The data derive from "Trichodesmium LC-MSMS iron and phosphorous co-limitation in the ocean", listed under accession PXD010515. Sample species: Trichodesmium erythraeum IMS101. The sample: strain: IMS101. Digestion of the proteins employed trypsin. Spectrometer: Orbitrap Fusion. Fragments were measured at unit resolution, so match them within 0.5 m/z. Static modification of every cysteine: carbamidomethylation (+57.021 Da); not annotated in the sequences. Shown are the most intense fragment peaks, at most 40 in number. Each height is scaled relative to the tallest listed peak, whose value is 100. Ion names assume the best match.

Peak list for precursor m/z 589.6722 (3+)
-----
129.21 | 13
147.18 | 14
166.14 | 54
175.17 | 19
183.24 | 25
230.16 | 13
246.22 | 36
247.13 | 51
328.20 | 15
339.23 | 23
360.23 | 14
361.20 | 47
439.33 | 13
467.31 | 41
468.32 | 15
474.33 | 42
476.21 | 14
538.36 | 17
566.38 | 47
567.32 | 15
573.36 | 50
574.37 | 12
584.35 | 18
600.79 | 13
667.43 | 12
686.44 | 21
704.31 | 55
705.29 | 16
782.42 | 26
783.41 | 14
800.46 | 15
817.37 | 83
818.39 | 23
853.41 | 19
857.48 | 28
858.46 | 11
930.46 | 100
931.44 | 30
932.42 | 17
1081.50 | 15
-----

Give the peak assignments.
b3++ 129.21, y1 147.18, y2 246.22, y3 361.20, a5 439.33, b5 467.31, b5 isotope 468.32, y4 474.33, a6 538.36, b6 566.38, b6 isotope 567.32, y5 573.36, y5 isotope 574.37, b7 667.43, y6 686.44, b14++ 704.31, b8 782.42, y7 800.46, y8 857.48, y8 isotope 858.46, b11 1081.50

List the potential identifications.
{"KAGPIVTDQGNLVIDVK": "99%"}

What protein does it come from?
Ribose-5-phosphate isomerase A (rpiA, Q111U2), residues 172 to 188.

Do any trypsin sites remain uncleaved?
Missed cleavages: 1; C-terminal to K1.

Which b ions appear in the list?
b3, b5, b6, b7, b8, b11 and b14.